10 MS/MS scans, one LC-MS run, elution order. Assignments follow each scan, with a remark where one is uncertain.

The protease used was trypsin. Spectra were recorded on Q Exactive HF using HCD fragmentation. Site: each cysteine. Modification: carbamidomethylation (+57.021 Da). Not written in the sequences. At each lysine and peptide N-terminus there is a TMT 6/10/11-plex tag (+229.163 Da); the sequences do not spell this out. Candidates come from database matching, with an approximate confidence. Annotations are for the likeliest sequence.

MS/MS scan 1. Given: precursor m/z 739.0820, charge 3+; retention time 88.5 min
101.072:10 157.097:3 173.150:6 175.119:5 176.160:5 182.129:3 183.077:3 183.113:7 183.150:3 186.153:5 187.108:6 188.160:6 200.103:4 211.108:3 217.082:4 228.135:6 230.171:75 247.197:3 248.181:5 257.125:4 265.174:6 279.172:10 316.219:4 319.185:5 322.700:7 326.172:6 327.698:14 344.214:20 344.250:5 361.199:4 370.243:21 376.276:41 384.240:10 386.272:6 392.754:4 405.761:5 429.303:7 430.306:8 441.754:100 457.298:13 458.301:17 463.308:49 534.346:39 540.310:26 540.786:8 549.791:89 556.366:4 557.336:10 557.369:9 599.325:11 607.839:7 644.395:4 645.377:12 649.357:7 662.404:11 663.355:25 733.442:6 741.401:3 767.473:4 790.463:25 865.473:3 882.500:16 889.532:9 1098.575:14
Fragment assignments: y1 +K = 376.276; y2 +S = 463.308; y3 +A = 534.346; y4 +Q = 662.404; y5 +A = 733.442; y6 +G = 790.463; y7 +V = 889.532; b1 +R = 386.272; b3 +GN = 557.336; b3++ = 279.172; b4++ +P = 327.698; b5 +L = 767.473; b5++ = 384.240; b6 +D = 882.500; b6++ = 441.754; b8 +TD = 1098.575; b8++ = 549.791; b9++ +V = 599.325; b10++ +Q = 663.355; b12++ +VG = 741.401; y4-H2O = 644.395; y4-NH3 = 645.377; y4-H2O++ = 322.700; y10-NH3++ = 607.839; b3-NH3 = 540.310; b4-NH3++ = 319.185; b6-NH3 = 865.473; b8-H2O++ = 540.786; internal-VG = 157.097; internal-AQ = 200.103; internal-DT = 217.082; internal-VQ = 228.135; internal-GAQ = 257.125; internal-PLD = 326.172; immonium Q = 101.072; cleaved tag = 230.171
Candidate sequences:
#1 RGNPLDTDVQVGAQASK with an M+1 precursor	0.99
Explained intensity: 78%
Bond coverage: 14 of 16
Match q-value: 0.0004

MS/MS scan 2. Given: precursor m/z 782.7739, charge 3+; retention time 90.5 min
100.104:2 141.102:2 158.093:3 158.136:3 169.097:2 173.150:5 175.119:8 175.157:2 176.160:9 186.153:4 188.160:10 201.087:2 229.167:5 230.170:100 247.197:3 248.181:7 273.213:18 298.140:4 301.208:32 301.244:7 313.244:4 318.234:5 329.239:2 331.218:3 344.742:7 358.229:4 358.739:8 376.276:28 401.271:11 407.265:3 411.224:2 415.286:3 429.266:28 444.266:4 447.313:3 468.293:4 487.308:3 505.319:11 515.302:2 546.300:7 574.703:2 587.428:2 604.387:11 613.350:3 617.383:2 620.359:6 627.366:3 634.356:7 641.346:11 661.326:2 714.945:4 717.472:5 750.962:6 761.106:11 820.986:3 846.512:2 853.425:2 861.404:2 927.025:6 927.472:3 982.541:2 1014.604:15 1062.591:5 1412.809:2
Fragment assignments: y1 +K = 376.276; y2 +E = 505.319; y3 +V = 604.387; y4 +I = 717.472; y5 +E = 846.512; y7 +PA = 1014.604; y9++ +GK = 714.945; b1 +A = 301.208; b2 +Q = 429.266; b4 +PD = 641.346; y2-H2O = 487.308; b6-CH4SO = 853.425; a1 = 273.213; a2 = 401.271; a4 = 613.350; parent-CH4SO+++ = 761.106; internal-PAE = 298.140; internal-PAEI = 411.224; cleaved tag = 230.170
Candidate sequences:
#1 AQPDM[Oxidation]EGKPAEIVEK with an M+1 precursor	0.99
Explained intensity: 62%
Bond coverage: 10 of 14
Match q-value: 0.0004

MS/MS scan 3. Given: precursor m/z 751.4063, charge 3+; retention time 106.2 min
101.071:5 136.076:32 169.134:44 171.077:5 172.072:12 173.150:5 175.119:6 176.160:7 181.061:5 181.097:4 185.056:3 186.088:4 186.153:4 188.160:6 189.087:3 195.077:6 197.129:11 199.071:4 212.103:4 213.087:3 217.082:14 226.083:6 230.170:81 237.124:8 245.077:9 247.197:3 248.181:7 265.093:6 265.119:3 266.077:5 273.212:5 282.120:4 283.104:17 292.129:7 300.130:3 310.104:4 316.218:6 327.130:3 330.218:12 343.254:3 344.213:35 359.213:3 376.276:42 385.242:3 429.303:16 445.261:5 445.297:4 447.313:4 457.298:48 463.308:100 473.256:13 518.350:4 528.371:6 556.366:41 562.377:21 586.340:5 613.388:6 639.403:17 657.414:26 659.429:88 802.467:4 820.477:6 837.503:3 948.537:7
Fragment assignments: y1 +K = 376.276; y2 +S = 463.308; y3 +V = 562.377; y4 +P = 659.429; y4++ = 330.218; b1 +N = 344.213; b2 +L = 457.298; b3 +V = 556.366; b4 +T = 657.414; b5 +Y = 820.477; b6 +Q = 948.537; y2-H2O = 445.297; y5-H2O++ = 385.242; b4-H2O = 639.403; b5-H2O = 802.467; a1 = 316.218; a2 = 429.303; a3 = 528.371; internal-PV-CO = 169.134; internal-NG = 172.072; internal-GQ = 186.088; internal-TD-CO = 189.087; internal-PV = 197.129; internal-TD-H2O = 199.071; internal-TD = 217.082; internal-TY-CO = 237.124; internal-DE = 245.077; internal-TY = 265.119; internal-YQ = 292.129; internal-NGQ = 300.130; immonium Q = 101.071; immonium Y = 136.076; cleaved tag = 230.170
Candidate sequences:
#1 NLVTYQTDENGQPVSK with an M+1 precursor	0.98
Explained intensity: 82%
Bond coverage: 10 of 15
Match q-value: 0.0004

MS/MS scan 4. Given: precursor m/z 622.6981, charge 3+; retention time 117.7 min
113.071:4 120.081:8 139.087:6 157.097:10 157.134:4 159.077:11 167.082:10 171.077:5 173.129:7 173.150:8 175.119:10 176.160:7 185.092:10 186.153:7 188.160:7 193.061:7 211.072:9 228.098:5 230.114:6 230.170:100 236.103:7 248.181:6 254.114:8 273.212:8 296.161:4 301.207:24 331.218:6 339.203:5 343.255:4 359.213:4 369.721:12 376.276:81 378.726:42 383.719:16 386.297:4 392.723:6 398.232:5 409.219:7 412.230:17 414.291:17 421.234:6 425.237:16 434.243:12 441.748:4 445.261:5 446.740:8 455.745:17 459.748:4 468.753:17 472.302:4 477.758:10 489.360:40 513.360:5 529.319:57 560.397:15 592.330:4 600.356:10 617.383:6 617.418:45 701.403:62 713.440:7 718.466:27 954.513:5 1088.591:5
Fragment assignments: y1 +K = 376.276; y2 +L = 489.360; y3 +A = 560.397; y4 +G = 617.418; y5 +T = 718.466; b1 +A = 301.207; b2 +L = 414.291; b3 +D = 529.319; b4 +A = 600.356; a1 = 273.212; a2 = 386.297; internal-TGA = 230.114; cleaved tag = 230.170
Candidate sequences:
#1 ALDAMTNSITGALK with an M+2 precursor	0.95
Explained intensity: 47%
Bond coverage: 9 of 13
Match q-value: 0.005

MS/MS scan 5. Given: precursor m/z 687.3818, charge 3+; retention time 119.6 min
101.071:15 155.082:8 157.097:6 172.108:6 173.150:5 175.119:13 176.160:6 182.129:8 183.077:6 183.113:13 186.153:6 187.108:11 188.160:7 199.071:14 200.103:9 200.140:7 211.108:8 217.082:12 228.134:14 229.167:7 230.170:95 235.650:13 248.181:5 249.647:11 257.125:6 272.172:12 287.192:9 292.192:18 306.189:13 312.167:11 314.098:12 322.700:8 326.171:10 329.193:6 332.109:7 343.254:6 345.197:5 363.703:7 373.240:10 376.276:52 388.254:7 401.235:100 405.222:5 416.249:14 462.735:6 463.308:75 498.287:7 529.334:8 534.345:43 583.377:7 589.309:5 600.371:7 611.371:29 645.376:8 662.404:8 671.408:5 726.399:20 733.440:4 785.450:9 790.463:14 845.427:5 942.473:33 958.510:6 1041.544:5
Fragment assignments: y1 +K = 376.276; y2 +S = 463.308; y3 +A = 534.345; y4 +Q = 662.404; y5 +A = 733.440; y6 +G = 790.463; b1 +G = 287.192; b2 +N = 401.235; b3 +P = 498.287; b4 +L = 611.371; b5 +D = 726.399; b7 +TD = 942.473; b8 +V = 1041.544; y4-NH3 = 645.376; y4-H2O++ = 322.700; a2 = 373.240; a4 = 583.377; internal-VG = 157.097; internal-AQ-CO = 172.108; internal-DT-H2O = 199.071; internal-AQ = 200.103; internal-VQ-CO = 200.140; internal-DT = 217.082; internal-VQ = 228.134; internal-GAQ = 257.125; internal-DTD-H2O = 314.098; internal-PLD = 326.171; internal-DTD = 332.109; immonium Q = 101.071; cleaved tag = 230.170
Candidate sequences:
#1 GNPLDTDVQVGAQASK with an M+2 precursor	0.99
Explained intensity: 70%
Bond coverage: 13 of 15
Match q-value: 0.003

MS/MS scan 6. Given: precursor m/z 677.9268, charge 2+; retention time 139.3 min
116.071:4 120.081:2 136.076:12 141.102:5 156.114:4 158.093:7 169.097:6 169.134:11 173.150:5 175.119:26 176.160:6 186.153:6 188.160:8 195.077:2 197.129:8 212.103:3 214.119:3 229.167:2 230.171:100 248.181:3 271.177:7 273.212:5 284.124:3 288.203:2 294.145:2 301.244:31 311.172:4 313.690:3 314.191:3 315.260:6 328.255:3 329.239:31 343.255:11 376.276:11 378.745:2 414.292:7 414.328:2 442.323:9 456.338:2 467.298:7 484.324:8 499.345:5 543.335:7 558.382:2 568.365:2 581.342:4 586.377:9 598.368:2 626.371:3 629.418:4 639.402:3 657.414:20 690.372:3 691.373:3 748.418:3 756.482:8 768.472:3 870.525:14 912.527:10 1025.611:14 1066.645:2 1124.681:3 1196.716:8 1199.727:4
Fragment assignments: y1 +R = 175.119; y2 +L = 288.203; y4 +PV = 484.324; y5 +N = 598.368; y7 +AV = 768.472; y9 +GS = 912.527; y10 +L = 1025.611; b1 +V = 329.239; b2 +L = 442.323; b3 +G = 499.345; b4 +S = 586.377; b5 +A = 657.414; b6 +V = 756.482; b7 +N = 870.525; b9 +PV = 1066.645; y1-NH3 = 158.093; y2-NH3 = 271.177; y4-NH3 = 467.298; y5-NH3 = 581.342; b4-H2O = 568.365; b5-H2O = 639.402; a1 = 301.244; a2 = 414.328; a4 = 558.382; a5 = 629.418; internal-PV-CO = 169.134; internal-PV = 197.129; internal-NP = 212.103; internal-VN = 214.119; internal-VNP = 311.172; cleaved tag = 230.171
Candidate sequences:
#1 VLGSAVNPVLR with an M+1 precursor	0.99
Explained intensity: 70%
Bond coverage: 9 of 10
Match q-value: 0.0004

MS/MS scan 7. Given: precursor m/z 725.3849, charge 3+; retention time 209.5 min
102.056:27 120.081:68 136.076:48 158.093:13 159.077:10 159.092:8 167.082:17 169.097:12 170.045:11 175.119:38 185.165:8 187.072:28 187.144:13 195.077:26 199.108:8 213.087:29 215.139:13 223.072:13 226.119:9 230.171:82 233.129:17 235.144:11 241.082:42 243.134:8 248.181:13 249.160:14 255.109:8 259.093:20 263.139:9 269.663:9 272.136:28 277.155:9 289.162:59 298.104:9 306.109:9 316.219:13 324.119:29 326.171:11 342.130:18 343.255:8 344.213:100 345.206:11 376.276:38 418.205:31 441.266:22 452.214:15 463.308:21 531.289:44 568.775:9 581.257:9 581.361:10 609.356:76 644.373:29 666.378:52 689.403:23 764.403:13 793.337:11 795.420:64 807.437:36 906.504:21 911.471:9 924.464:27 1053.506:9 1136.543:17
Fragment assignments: y1 +R = 175.119; y2 +N = 289.162; y3 +E = 418.205; y4 +L = 531.289; y5 +L = 644.373; y6 +Y = 807.437; y7 +V = 906.504; b1 +N = 344.213; b2 +P = 441.266; b4 +PA = 609.356; b5 +G = 666.378; b6 +E = 795.420; b7 +E = 924.464; b8 +E = 1053.506; y1-NH3 = 158.093; y2-NH3 = 272.136; b9-H2O = 1136.543; a1 = 316.219; a4 = 581.361; internal-GE-CO = 159.077; internal-PA = 169.097; internal-GE = 187.072; internal-TL-CO = 187.144; internal-TL = 215.139; internal-PAG = 226.119; internal-VY-CO = 235.144; internal-EE-H2O = 241.082; internal-LE = 243.134; internal-YL-CO = 249.160; internal-EE = 259.093; internal-VY = 263.139; internal-YL = 277.155; internal-PPAGE = 452.214; internal-PPAGEE = 581.257; immonium E = 102.056; immonium Y = 136.076; cleaved tag = 230.171
Candidate sequences:
#1 NPPAGEEETLVYLLENR with an M+1 precursor	0.99
Explained intensity: 70%
Bond coverage: 14 of 16
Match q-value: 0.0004

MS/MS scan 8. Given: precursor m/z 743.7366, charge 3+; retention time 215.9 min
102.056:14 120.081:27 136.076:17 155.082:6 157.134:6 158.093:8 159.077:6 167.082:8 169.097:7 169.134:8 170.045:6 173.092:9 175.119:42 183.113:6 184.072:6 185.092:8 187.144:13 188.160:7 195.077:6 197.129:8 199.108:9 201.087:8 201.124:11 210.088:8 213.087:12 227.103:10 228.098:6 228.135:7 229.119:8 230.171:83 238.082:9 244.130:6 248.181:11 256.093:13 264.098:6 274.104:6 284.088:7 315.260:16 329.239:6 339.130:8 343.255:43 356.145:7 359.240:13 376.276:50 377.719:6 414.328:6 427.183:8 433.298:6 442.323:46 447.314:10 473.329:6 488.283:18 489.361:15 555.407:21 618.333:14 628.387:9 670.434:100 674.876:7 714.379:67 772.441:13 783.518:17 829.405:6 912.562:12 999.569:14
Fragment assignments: y1 +R = 175.119; y3 +AI = 359.240; y4 +E = 488.283; y6 +PE = 714.379; y7 +D = 829.405; b1 +L = 343.255; b2 +V = 442.323; b3 +I = 555.407; b4 +D = 670.434; b5 +L = 783.518; b6 +E = 912.562; y1-NH3 = 158.093; a1 = 315.260; a2 = 414.328; internal-GT = 159.077; internal-EA-CO = 173.092; internal-DP-CO = 185.092; internal-PE-CO = 199.108; internal-EA = 201.087; internal-ID-CO = 201.124; internal-DP = 213.087; internal-PE = 227.103; internal-ID = 229.119; internal-TN[Deamidated]G-H2O = 256.093; internal-TN[Deamidated]G = 274.104; internal-PEE = 356.145; internal-PEEA = 427.183; immonium E = 102.056; cleaved tag = 230.171
Candidate sequences:
#1 LVIDLETN[Deamidated]GTIDPEEAIR with an M+1 precursor	0.90
Explained intensity: 64%
Bond coverage: 11 of 17

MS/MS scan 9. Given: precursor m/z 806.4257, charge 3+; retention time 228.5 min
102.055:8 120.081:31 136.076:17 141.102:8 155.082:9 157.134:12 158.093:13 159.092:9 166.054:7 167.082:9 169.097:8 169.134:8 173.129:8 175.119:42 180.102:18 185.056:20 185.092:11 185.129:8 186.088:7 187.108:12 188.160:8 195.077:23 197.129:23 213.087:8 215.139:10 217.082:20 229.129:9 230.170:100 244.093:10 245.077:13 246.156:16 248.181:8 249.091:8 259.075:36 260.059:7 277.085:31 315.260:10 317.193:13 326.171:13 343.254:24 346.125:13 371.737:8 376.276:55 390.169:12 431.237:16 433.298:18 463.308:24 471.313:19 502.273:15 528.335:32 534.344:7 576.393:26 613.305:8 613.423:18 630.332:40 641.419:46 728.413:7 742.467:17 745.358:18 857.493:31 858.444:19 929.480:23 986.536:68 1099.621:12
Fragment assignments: y1 +R = 175.119; y2 +A = 246.156; y3 +A = 317.193; y4 +N = 431.237; y5 +A = 502.273; y6 +Q = 630.332; b1 +I = 343.254; b2 +Q = 471.313; b3 +G = 528.335; b4 +I = 641.419; b5 +T = 742.467; b6 +D = 857.493; b7 +E = 986.536; b8 +I = 1099.621; y1-NH3 = 158.093; y2-NH3 = 229.129; y6-NH3 = 613.305; a1 = 315.260; a4 = 613.423; internal-TDE = 346.125; immonium E = 102.055; cleaved tag = 230.170
Candidate sequences:
#1 IQGITDEIMEIALEQANAAR with an M+2 precursor	0.75
#2 IQGITDEIMEIALEQ[Deamidated]ANAAR with an M+1 precursor	0.15
The extra dalton could be deamidation or an isotope peak.

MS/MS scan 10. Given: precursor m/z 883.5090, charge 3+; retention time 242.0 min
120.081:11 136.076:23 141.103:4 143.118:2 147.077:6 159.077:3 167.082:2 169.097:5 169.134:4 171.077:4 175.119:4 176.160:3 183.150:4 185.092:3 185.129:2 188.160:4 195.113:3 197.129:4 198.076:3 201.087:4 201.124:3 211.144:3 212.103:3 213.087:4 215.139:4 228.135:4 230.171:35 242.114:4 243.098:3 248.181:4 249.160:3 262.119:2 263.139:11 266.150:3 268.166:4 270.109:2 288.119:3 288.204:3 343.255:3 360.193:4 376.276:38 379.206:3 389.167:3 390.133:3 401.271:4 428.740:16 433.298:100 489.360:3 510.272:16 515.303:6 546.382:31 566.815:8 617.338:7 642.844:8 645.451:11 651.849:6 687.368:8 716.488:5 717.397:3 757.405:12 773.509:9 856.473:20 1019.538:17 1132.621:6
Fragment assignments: y1 +K = 376.276; y2 +G = 433.298; y3 +L = 546.382; y4 +V = 645.451; y5 +A = 716.488; y6 +G = 773.509; b1 +L = 343.255; b3 +GD = 515.303; b6 +GAN = 757.405; b7 +V = 856.473; b8 +Y = 1019.538; b9 +L = 1132.621; internal-SA = 159.077; internal-LA = 185.129; internal-LT-H2O = 197.129; internal-AE = 201.087; internal-LT = 215.139; internal-AVG = 228.135; internal-VY = 263.139; internal-SAE-H2O = 270.109; internal-SAE = 288.119; internal-TSAE = 389.167; immonium Y = 136.076; cleaved tag = 230.171
Candidate sequences:
#1 LGDGANVYLTSAELAAVGAVLGK with an M+1 precursor	0.99
Explained intensity: 65%
Bond coverage: 12 of 22
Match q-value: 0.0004